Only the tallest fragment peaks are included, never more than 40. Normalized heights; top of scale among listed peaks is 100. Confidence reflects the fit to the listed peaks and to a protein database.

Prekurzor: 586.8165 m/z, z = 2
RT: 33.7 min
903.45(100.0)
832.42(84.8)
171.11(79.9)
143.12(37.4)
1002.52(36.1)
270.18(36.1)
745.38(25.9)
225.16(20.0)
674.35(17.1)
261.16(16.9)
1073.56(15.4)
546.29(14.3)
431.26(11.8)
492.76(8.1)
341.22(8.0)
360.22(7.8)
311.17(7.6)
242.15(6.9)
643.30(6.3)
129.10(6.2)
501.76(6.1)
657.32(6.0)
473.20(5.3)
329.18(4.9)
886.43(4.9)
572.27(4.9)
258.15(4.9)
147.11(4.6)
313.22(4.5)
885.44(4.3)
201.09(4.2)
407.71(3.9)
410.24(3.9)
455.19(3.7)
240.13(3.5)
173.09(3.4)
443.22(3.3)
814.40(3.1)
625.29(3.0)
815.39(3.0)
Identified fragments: 903.45 [y9], 832.42 [y8], 171.11 [b2], 143.12 [a2], 1002.52 [y10], 270.18 [b3], 745.38 [y7], 674.35 [y6], 261.16 [y2], 1073.56 [y11], 546.29 [y5], 431.26 [y4], 492.76 [y10-H2O++], 341.22 [b4], 360.22 [y3], 242.15 [int(AVA)], 129.10 [y1-H2O], 501.76 [y10++], 657.32 [y6-NH3], 329.18 [int(AVAS)], 886.43 [y9-NH3], 258.15 [int(VAS)], 147.11 [y1], 313.22 [a4], 885.44 [y9-H2O], 407.71 [y8-H2O++], 410.24 [b5-H2O], 240.13 [int(VAS-H2O)], 443.22 [y9-H2O++], 814.40 [y8-H2O], 815.39 [y8-NH3]
Best match: VAVASAQDAVNK, 99%
PTMs: none | Elemental formula: C49H85N15O18 | Theoretical neutral mass: 1171.6197 Da | Share of listed intensity explained: 91% | Bond coverage: 11 of 11 | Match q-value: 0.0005 | Observed mass: 1171.618 Da

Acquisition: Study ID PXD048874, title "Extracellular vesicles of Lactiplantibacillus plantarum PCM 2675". Proteins carried in extracellular vesicles of the probiotic Lactiplantibacillus plantarum PCM 2675 were identified by shotgun proteomics. Vesicles were isolated from cells grown on MRS agar, and two biological replicates were analysed; there is no comparison group in this dataset. Recorded for this sample: organism: Lactiplantibacillus plantarum; strain: PCM 2675; material: extracellular vesicles; medium: MRS agar. The peptides come from proteins digested with trypsin. The experiment used Q Exactive HF as its mass spectrometer.